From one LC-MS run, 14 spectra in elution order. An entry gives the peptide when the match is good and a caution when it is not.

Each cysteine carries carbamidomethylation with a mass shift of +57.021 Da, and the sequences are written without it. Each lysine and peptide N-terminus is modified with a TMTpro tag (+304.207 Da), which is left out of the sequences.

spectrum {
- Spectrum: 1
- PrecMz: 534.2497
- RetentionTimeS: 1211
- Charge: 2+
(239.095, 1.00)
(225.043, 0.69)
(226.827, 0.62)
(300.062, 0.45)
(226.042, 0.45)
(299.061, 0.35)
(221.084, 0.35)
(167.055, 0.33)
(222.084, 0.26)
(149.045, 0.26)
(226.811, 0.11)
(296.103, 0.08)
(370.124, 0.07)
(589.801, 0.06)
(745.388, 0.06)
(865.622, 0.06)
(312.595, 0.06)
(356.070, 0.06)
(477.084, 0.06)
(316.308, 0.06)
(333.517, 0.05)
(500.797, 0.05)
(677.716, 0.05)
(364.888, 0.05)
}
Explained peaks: -
Proposed peptide: unknown
Observed mass: 1066.485 Da

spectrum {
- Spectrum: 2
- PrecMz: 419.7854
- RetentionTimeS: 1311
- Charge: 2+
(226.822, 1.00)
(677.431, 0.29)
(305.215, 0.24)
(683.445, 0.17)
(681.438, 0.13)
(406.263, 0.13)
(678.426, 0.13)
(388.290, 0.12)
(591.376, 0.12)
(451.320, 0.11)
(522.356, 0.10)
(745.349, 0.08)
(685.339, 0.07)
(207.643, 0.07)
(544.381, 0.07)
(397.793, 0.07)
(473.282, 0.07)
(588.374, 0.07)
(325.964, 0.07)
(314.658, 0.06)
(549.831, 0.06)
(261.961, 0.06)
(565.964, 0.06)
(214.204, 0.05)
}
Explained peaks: -
Proposed peptide: unidentified
Observed mass: 837.556 Da

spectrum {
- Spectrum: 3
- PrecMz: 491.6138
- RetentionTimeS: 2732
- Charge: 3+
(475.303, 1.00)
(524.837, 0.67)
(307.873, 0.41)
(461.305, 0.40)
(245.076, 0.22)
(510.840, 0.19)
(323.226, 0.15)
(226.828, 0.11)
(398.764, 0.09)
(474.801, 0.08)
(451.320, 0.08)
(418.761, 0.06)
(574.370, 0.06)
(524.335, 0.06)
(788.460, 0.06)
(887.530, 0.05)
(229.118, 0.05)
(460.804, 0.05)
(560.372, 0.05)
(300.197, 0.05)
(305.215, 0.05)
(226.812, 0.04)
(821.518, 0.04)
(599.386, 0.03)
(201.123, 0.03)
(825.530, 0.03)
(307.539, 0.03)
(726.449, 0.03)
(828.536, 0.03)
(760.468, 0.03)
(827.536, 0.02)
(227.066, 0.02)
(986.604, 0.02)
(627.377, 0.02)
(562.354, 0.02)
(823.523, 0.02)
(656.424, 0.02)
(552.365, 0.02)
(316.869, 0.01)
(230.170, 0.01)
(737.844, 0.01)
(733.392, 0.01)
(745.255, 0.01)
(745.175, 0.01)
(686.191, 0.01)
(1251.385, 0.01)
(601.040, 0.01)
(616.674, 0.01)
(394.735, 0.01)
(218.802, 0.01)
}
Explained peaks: -
Proposed peptide: unidentified
Observed mass: 1471.820 Da

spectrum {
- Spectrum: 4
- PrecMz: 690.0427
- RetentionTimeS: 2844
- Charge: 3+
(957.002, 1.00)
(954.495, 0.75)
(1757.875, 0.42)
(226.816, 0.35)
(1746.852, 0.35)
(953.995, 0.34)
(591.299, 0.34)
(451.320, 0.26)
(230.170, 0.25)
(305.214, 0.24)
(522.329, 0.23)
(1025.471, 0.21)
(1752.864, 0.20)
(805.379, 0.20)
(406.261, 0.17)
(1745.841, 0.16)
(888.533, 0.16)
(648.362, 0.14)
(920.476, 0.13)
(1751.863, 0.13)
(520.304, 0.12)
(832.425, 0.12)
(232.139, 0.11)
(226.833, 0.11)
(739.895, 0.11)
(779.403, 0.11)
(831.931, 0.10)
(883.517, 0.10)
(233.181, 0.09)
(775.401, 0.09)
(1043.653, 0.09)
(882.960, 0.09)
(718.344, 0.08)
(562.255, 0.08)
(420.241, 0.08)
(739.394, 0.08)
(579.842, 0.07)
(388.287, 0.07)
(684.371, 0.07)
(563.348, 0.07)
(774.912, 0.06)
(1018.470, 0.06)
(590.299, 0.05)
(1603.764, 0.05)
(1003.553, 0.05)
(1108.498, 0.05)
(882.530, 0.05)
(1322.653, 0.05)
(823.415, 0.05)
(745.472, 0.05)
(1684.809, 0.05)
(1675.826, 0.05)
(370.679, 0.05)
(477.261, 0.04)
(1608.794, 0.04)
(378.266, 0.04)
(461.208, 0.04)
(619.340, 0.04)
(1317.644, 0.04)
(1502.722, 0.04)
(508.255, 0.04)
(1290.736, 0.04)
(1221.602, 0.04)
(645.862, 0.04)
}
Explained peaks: 451.32 [y1 +K] | 1043.65 [y3 +CK] | 522.33 [y3++] | 579.84 [y4++ +D] | 739.39 [y7++ +GMM] | 774.91 [y8++ +A] | 831.93 [y9++ +N] | 406.26 [b1 +T] | 520.30 [b2 +N] | 648.36 [b4 +AG] | 779.40 [b5 +M] | 1025.47 [b7 +MD] | 823.42 [y9-NH3++] | 378.27 [a1] | 563.35 [a3] | 684.37 [p-NH3+++] | 305.21 [cleaved tag] | 739.90 [y7++ M+1]
Proposed peptide: TNAGMMDCKK, very strong, 99%
Monoisotopic mass: 2067.1097 Da
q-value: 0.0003
Protein match: Elongation factor Ts (tsf, P61331)
Observed mass: 2067.106 Da
Residues the ladder does not order: C8-K9

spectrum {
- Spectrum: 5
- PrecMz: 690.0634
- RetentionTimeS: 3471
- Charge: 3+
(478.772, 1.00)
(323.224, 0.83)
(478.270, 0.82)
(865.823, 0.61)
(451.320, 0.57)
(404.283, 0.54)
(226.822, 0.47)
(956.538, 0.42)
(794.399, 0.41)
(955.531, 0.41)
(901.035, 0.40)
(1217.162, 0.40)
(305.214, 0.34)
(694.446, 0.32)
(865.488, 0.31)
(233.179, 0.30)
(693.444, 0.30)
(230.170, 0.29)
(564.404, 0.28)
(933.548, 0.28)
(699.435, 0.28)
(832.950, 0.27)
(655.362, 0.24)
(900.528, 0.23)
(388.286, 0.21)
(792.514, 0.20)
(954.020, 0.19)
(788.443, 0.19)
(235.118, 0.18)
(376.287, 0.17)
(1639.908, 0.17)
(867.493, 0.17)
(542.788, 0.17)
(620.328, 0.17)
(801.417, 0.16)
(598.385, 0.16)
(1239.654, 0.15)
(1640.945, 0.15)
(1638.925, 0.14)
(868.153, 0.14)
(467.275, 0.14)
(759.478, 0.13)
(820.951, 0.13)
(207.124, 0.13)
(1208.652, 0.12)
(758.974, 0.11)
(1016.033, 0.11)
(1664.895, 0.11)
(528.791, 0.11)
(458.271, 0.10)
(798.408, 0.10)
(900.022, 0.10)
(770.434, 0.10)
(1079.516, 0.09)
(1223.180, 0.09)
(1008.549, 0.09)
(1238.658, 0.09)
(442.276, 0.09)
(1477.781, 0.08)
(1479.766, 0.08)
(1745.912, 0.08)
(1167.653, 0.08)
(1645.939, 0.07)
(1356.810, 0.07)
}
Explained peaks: 451.32 [y1 +K] | 598.39 [y2 +F] | 699.44 [y3 +T] | 933.55 [y5 +PH] | 467.28 [y5++] | 1167.65 [y7 +PH] | 1664.90 [y12] | 832.95 [y12++] | 404.28 [b1 +V] | 788.44 [b5] | 458.27 [y5-H2O++] | 770.43 [b5-H2O] | 376.29 [a1] | 305.21 [cleaved tag]
Proposed peptide: VPEASLPHPHTFK, very strong, 99%
Monoisotopic mass: 2067.1762 Da
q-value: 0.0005
Protein match: Type 2 DNA topoisomerase 6 subunit B (top6B, Q6MJB6)
Observed mass: 2067.168 Da
Residues the ladder does not order: P2-S5, P7-H8, P9-H10

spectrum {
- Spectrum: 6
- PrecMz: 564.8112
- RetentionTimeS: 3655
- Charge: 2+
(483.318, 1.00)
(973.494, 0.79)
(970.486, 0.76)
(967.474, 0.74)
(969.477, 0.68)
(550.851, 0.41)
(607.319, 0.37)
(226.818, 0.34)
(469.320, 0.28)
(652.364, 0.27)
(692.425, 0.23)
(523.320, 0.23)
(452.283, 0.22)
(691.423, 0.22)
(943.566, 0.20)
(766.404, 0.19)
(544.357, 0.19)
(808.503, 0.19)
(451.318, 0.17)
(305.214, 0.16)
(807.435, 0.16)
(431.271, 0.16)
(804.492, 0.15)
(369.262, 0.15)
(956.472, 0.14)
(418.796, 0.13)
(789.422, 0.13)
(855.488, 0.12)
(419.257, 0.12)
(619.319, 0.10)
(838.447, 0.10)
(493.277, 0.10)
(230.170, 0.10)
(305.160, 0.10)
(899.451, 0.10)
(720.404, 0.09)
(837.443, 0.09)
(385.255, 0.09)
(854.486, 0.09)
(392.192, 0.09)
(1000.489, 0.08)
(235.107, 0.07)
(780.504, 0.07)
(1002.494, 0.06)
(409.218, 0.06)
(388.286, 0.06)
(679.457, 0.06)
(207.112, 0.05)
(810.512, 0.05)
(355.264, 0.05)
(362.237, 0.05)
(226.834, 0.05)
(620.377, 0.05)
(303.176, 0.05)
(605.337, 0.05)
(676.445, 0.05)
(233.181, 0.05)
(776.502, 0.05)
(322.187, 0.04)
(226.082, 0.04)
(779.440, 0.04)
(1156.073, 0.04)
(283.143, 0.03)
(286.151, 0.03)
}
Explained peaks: 322.19 [y2 +FR] | 409.22 [y3 +S] | 362.24 [b1 +G] | 493.28 [b2 +M] | 607.32 [b3 +N] | 720.40 [b4 +L] | 807.44 [b5 +S] | 305.16 [y2-NH3] | 392.19 [y3-NH3] | 619.32 [y5-NH3] | 789.42 [b5-H2O] | 779.44 [a5] | 305.21 [cleaved tag]
Proposed peptide: GMNLSFR, strong, 90%
Monoisotopic mass: 1127.6082 Da
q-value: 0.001
Protein match: ABC-type transport system, permease component (Bd0342, Q6MQW1)
Observed mass: 1127.608 Da
Residues the ladder does not order: F6-R7

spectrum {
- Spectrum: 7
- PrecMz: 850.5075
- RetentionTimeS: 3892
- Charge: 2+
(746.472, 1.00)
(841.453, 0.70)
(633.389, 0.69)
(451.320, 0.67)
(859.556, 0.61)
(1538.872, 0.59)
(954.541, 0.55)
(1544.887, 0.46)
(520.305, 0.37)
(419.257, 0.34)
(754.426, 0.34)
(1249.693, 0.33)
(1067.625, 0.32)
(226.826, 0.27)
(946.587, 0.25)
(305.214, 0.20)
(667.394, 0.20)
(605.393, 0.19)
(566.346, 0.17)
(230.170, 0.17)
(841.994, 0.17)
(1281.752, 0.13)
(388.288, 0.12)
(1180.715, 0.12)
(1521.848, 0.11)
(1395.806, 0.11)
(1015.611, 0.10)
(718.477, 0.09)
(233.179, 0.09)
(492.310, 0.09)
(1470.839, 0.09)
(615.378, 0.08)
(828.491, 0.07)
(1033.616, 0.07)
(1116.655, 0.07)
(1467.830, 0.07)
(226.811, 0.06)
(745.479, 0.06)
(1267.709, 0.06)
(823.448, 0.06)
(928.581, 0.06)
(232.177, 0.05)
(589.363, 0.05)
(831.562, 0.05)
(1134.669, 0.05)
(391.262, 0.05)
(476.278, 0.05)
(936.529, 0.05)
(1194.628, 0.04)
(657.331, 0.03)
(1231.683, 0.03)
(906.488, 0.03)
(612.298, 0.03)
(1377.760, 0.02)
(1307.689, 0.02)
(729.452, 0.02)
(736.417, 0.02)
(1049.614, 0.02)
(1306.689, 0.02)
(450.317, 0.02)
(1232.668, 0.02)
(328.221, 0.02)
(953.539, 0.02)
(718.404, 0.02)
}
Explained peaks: 451.32 [y1 +K] | 566.35 [y2 +D] | 667.39 [y3 +T] | 754.43 [y4 +S] | 841.45 [y5 +S] | 954.54 [y6 +L] | 1067.63 [y7 +L] | 1180.72 [y8 +L] | 1281.75 [y9 +T] | 419.26 [b1 +N] | 520.31 [b2 +T] | 633.39 [b3 +L] | 746.47 [b4 +L] | 859.56 [b5 +L] | 946.59 [b6 +S] | 1033.62 [b7 +S] | 1134.67 [b8 +T] | 1249.69 [b9 +D] | 736.42 [y4-H2O] | 823.45 [y5-H2O] | 936.53 [y6-H2O] | 1049.61 [y7-H2O] | 615.38 [b3-H2O] | 729.45 [b4-NH3] | 928.58 [b6-H2O] | 1015.61 [b7-H2O] | 1116.66 [b8-H2O] | 1231.68 [b9-H2O] | 1232.67 [b9-NH3] | 391.26 [a1] | 492.31 [a2] | 605.39 [a3] | 718.48 [a4] | 831.56 [a5] | 841.99 [p-NH3++] | 328.22 [int(TLL)] | 305.21 [cleaved tag]
Proposed peptide: NTLLLSSTDK, very strong, 99%
Monoisotopic mass: 1699.0013 Da
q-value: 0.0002
Protein match: Uncharacterized protein (Bd2211, Q6ML12)
Observed mass: 1699.000 Da
Residues the ladder does not order: none

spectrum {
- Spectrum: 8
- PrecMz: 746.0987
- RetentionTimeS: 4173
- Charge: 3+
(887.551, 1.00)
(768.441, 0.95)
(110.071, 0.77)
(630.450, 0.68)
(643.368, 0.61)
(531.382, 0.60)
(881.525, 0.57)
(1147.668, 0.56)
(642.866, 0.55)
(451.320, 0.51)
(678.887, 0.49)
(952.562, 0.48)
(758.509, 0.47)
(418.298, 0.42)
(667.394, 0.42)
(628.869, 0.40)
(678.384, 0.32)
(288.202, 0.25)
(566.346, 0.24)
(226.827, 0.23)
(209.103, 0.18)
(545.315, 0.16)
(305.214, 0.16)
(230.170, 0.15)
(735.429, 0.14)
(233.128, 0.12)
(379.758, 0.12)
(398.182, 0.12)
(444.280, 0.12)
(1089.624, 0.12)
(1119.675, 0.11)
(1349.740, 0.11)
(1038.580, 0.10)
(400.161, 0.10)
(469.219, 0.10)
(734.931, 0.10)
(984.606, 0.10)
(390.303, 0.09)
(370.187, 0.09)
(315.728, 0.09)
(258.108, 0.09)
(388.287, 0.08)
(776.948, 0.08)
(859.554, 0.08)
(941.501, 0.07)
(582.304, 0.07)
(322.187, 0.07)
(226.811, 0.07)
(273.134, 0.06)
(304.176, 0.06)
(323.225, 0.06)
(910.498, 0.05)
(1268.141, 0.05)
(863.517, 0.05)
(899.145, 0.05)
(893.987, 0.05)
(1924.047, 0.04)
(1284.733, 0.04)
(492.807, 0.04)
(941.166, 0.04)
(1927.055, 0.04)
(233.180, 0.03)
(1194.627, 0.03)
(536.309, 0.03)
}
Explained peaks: 451.32 [y1 +K] | 566.35 [y2 +D] | 667.39 [y3 +T] | 768.44 [y4 +T] | 881.53 [y5 +I] | 952.56 [y6 +A] | 1089.62 [y7 +H] | 545.32 [y7++] | 1349.74 [y9 +PY] | 418.30 [b1 +L] | 531.38 [b2 +L] | 630.45 [b3 +V] | 758.51 [b4 +Q] | 887.55 [b5 +E] | 984.61 [b6 +P] | 1147.67 [b7 +Y] | 1284.73 [b8 +H] | 642.87 [b8++] | 678.38 [b9++ +A] | 734.93 [b10++ +I] | 863.52 [y5-H2O] | 536.31 [y7-H2O++] | 390.30 [a1] | 859.55 [a5] | 1119.68 [a7] | 209.10 [int(HA)] | 258.11 [int(QE)] | 322.19 [int(HAI)] | 398.18 [int(PYH)] | 469.22 [int(PYHA)] | 582.30 [int(PYHAI)] | 110.07 [immonium H] | 305.21 [cleaved tag] | 643.37 [b8++ M+1] | 678.89 [b9++ M+1] | 735.43 [b10++ M+1]
Proposed peptide: LLVQEPYHAITTDK, very strong, 99%
Monoisotopic mass: 2235.2760 Da
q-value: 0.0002
Protein match: Putative transcriptional regulator (Bd2155, Q6ML63)
Observed mass: 2235.274 Da
Residues the ladder does not order: none

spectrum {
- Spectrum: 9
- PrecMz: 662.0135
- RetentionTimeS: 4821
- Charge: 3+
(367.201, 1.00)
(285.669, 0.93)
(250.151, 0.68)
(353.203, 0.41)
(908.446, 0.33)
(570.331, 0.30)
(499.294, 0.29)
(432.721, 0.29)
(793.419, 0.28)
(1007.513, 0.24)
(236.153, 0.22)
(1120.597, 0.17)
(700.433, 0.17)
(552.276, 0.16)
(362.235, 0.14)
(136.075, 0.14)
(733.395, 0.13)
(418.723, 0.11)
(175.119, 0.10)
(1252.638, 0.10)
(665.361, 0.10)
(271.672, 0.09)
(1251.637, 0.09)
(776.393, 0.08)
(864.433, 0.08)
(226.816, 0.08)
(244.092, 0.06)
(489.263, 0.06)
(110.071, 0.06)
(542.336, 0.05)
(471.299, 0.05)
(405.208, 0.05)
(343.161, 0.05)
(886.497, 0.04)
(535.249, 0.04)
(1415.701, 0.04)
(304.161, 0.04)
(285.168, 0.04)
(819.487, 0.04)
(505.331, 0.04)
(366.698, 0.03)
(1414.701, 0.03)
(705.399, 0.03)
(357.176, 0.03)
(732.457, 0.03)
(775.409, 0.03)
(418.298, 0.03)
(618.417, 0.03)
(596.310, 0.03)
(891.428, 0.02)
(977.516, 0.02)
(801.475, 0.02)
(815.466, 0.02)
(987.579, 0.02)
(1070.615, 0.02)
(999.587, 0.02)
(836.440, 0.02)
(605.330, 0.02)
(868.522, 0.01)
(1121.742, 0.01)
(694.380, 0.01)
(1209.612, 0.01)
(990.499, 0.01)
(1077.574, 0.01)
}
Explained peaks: 175.12 [y1 +R] | 304.16 [y2 +E] | 405.21 [y3 +T] | 552.28 [y4 +F] | 665.36 [y5 +I] | 793.42 [y6 +Q] | 908.45 [y7 +D] | 1007.51 [y8 +V] | 1120.60 [y9 +L] | 1251.64 [y10 +M] | 1414.70 [y11 +Y] | 362.24 [b1 +G] | 499.29 [b2 +H] | 250.15 [b2++] | 570.33 [b3 +A] | 285.67 [b3++] | 733.40 [b4 +Y] | 367.20 [b4++] | 864.43 [b5 +M] | 432.72 [b5++] | 977.52 [b6 +L] | 489.26 [b6++] | 596.31 [b8++ +VD] | 535.25 [y4-NH3] | 775.41 [y6-H2O] | 776.39 [y6-NH3] | 471.30 [a2] | 542.34 [a3] | 705.40 [a4] | 836.44 [a5] | 244.09 [int(DQ)] | 343.16 [int(VDQ)] | 357.18 [int(DQI)] | 110.07 [immonium H] | 136.08 [immonium Y] | 1252.64 [y10 M+1] | 1415.70 [y11 M+1]
Proposed peptide: GHAYMLVDQIFTER, very strong, 99%
Monoisotopic mass: 1983.0209 Da
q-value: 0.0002
Protein match: nitrite reductase (cytochrome; ammonia-forming) (nrfA, Q6MJF3)
Observed mass: 1983.019 Da
Residues the ladder does not order: none
Probably co-isolated: ISINSPALADPTLITR (3+, m/z 662.73): 505.33 [b2] | 618.42 [b3] | 700.43 [y6] | 732.46 [b4] | 815.47 [y7] | 819.49 [b5] | 886.50 [y8] | 987.58 [b7] | 999.59 [y9] | 1070.62 [y10]

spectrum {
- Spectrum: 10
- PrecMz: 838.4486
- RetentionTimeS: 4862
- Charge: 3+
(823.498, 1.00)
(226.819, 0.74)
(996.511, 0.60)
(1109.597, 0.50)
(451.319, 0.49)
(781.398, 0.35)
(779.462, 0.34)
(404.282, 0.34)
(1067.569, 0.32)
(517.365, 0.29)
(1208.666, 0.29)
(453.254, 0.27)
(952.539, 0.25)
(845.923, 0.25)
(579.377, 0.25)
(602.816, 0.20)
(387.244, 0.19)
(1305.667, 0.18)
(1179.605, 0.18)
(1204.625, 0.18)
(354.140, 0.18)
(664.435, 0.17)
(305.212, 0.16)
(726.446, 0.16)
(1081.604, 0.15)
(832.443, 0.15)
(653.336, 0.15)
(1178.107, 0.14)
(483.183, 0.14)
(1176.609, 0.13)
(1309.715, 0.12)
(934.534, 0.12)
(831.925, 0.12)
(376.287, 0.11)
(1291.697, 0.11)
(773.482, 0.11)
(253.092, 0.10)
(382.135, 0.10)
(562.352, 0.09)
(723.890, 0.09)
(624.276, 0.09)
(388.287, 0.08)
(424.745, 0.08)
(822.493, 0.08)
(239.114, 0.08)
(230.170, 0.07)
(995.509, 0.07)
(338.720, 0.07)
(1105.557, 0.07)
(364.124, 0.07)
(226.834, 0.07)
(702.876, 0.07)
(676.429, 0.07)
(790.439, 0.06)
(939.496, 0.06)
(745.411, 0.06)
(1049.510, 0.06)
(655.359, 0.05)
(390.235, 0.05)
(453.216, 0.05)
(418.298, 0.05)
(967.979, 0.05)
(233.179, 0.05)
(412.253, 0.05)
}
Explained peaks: 451.32 [y1 +K] | 579.38 [y2 +Q] | 726.45 [y3 +F] | 823.50 [y4 +P] | 412.25 [y4++] | 952.54 [y5 +E] | 1067.57 [y6 +D] | 1204.63 [y7 +H] | 602.82 [y7++] | 1305.67 [y8 +T] | 653.34 [y8++] | 702.88 [y9++ +V] | 404.28 [b1 +V] | 517.37 [b2 +L] | 664.44 [b3 +F] | 779.46 [b4 +D] | 939.50 [b5 +C] | 996.51 [b6 +G] | 1109.60 [b7 +L] | 1208.67 [b8 +V] | 1309.72 [b9 +T] | 723.89 [b10++ +H] | 781.40 [b11++ +D] | 845.92 [b12++ +E] | 967.98 [b14++ +PF] | 562.35 [y2-NH3] | 934.53 [y5-H2O] | 1291.70 [b9-H2O] | 376.29 [a1] | 1081.60 [a7] | 832.44 [p-H2O+++] | 239.11 [int(TH)] | 253.09 [int(HD)] | 354.14 [int(THD)] | 364.12 [int(HDE-H2O)] | 382.14 [int(HDE)] | 483.18 [int(THDE)] | 305.21 [cleaved tag]
Proposed peptide: VLFDCGLVTHDEPFQK, very strong, 99%
Monoisotopic mass: 2512.3281 Da
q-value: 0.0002
Protein match: Leucine--tRNA ligase (leuS, Q6MQU3)
Observed mass: 2512.324 Da
Residues the ladder does not order: none

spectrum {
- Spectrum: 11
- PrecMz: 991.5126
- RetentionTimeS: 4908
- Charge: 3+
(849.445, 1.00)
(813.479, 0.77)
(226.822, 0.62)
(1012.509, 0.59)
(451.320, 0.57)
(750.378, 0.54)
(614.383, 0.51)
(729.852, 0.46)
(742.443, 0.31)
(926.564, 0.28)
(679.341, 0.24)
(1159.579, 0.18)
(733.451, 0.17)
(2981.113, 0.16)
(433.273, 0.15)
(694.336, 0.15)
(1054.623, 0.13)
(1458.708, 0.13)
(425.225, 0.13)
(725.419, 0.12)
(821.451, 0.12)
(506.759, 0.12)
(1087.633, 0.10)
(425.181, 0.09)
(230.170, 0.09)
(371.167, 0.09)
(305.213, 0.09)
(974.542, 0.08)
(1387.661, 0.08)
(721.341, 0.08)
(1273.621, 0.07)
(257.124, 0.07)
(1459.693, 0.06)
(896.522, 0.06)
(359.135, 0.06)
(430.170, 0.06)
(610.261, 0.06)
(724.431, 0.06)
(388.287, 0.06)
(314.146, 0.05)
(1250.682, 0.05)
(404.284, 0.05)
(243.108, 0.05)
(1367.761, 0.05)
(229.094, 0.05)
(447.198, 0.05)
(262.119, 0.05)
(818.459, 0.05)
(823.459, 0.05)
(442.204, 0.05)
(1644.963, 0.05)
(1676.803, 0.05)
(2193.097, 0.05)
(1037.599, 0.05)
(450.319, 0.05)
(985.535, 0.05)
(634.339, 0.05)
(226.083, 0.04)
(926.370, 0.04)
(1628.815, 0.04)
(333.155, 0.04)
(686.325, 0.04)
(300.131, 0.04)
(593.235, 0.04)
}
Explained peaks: 451.32 [y1 +K] | 614.38 [y2 +Y] | 742.44 [y3 +Q] | 813.48 [y4 +A] | 926.56 [y5 +I] | 1054.62 [y6 +Q] | 1367.76 [y9 +ANQ] | 433.27 [b1 +Q] | 679.34 [b3 +MD] | 750.38 [b4 +A] | 849.45 [b5 +V] | 1012.51 [b6 +Y] | 1159.58 [b7 +F] | 1273.62 [b8 +N] | 1387.66 [b9 +N] | 1458.71 [b10 +A] | 1676.80 [b12 +FA] | 724.43 [y3-H2O] | 725.42 [y3-NH3] | 1037.60 [y6-NH3] | 821.45 [a5] | 229.09 [int(NN)] | 243.11 [int(NQ)] | 257.12 [int(QQ)] | 262.12 [int(FN)] | 300.13 [int(NNA)] | 314.15 [int(ANQ)] | 333.16 [int(NAF)] | 371.17 [int(NQQ)] | 425.18 [int(YFN)] | 442.20 [int(ANQQ)] | 447.20 [int(FNNA)] | 305.21 [cleaved tag]
Proposed peptide: QMDAVYFNNAFANQQIAQYK, very strong, 99%
Monoisotopic mass: 2971.5148 Da
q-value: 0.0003
Protein match: Adventurous gliding motility protein U (agmU, Q6MMZ1)
Observed mass: 2971.516 Da
Residues the ladder does not order: M2-D3, N13-Q14

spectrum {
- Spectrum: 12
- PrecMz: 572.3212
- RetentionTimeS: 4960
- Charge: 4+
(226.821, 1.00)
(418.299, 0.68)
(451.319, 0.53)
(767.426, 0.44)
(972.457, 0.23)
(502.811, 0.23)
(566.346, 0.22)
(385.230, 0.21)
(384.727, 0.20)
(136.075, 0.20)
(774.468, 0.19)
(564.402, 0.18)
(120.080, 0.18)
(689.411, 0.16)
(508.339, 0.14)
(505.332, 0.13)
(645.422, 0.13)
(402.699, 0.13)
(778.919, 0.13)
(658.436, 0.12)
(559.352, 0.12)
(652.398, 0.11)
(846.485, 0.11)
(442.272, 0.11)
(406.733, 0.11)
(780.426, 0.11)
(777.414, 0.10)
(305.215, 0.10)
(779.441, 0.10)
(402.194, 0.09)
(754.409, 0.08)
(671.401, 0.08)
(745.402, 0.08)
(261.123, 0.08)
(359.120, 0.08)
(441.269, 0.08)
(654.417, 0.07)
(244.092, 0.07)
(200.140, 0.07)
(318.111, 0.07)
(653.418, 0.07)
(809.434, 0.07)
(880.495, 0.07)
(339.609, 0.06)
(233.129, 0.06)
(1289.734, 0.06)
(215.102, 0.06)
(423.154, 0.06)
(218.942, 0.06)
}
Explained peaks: -
Proposed peptide: none found
Observed mass: 2285.256 Da

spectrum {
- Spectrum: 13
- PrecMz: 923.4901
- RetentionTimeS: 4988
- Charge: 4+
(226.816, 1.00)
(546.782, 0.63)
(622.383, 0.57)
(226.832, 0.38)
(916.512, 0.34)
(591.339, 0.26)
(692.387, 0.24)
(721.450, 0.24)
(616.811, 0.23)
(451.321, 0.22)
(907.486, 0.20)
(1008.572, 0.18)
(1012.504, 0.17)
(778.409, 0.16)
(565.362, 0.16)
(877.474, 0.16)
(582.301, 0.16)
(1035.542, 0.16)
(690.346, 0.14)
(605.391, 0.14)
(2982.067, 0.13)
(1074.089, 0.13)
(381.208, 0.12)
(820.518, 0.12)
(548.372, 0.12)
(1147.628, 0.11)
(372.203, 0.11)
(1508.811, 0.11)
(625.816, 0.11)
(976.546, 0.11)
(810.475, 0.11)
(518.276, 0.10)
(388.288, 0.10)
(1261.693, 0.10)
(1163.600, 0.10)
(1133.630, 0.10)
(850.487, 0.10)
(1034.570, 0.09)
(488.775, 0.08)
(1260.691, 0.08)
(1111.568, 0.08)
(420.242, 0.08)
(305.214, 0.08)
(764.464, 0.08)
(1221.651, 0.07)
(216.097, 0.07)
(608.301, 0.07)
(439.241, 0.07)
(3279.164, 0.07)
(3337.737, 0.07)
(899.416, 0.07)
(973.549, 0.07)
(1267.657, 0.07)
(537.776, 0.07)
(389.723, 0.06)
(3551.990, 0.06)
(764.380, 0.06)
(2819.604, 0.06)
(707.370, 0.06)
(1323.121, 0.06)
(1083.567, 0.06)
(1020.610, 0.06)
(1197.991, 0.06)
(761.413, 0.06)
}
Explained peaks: 451.32 [y1 +K] | 565.36 [y2 +N] | 622.38 [y3 +G] | 721.45 [y4 +V] | 820.52 [y5 +V] | 810.48 [y12++] | 916.51 [y14++ +PD] | 1008.57 [y16++ +AI] | 1074.09 [y17++ +M] | 1147.63 [y18++ +F] | 591.34 [b4] | 692.39 [b5 +T] | 907.49 [b7 +SQ] | 1035.54 [b8 +Q] | 1163.60 [b10 +GA] | 1323.12 [b23++] | 761.41 [b6-H2O] | 216.10 [int(GAS)] | 305.21 [cleaved tag]
Proposed peptide: SAGATSQQGASFFMAIPDDRTNSIIVVGNK, very strong, 99%
Monoisotopic mass: 3689.9332 Da
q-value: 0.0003
Protein match: General secretion pathway protein D (gspD, Q6MMM9)
Observed mass: 3689.931 Da
Residues the ladder does not order: S1-A4, S6-Q7, G9-A10, S11-F12, A15-I16, P17-D18, D19-S23

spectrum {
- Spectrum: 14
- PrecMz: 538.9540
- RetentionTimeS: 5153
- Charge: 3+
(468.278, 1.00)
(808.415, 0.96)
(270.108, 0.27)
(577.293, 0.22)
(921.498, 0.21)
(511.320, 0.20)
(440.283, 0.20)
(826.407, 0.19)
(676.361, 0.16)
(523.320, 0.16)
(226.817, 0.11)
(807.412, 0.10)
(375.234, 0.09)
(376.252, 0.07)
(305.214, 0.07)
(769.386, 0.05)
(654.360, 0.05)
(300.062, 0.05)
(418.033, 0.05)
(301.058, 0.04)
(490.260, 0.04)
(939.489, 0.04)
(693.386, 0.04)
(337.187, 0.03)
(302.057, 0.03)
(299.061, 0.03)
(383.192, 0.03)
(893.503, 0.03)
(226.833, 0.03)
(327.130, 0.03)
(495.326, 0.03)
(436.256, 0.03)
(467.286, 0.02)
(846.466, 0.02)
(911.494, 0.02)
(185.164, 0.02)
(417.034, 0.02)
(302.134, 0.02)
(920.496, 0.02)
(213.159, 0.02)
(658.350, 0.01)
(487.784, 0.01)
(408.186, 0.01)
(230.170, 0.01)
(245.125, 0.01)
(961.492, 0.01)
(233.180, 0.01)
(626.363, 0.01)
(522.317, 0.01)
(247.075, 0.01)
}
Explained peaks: 375.23 [y3 +LSR] | 490.26 [y4 +D] | 577.29 [y5 +S] | 676.36 [y6 +V] | 846.47 [y8 +GL] | 961.49 [y9 +D] | 376.25 [b1 +A] | 523.32 [b2 +F] | 654.36 [b3 +M] | 769.39 [b4 +D] | 826.41 [b5 +G] | 939.49 [b6 +L] | 245.13 [y2-NH3] | 658.35 [y6-H2O] | 495.33 [a2] | 626.36 [a3] | 911.49 [a6] | 302.13 [int(VSD)] | 305.21 [cleaved tag]
Proposed peptide: AFMDGLVSDLSR, very strong, 99%
Monoisotopic mass: 1613.8408 Da
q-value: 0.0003
Protein match: Uncharacterized protein (Bd0641, Q6MQ44)
Observed mass: 1613.840 Da
Residues the ladder does not order: L10-R12

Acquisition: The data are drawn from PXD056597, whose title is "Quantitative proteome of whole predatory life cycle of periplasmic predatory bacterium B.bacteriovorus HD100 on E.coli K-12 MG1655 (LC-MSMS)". This one is from Bdellovibrio bacteriovorus HD100. Cell pellets boiled in SDS/DTT, SP3 cleanup, trypsin digestion, TMTpro 18-plex labelling with pooled reference, high-pH reversed-phase prefractionation into 9 pools, nano-LC C18 DDA on Orbitrap with HCD. Recorded for this sample: strain: HD100 and K-12 MG1655; material: cell pellet; genotype: wild type; medium: Ca/HEPES buffer. Digestion of the proteins employed trypsin. The peptides were measured on Orbitrap Fusion Lumos.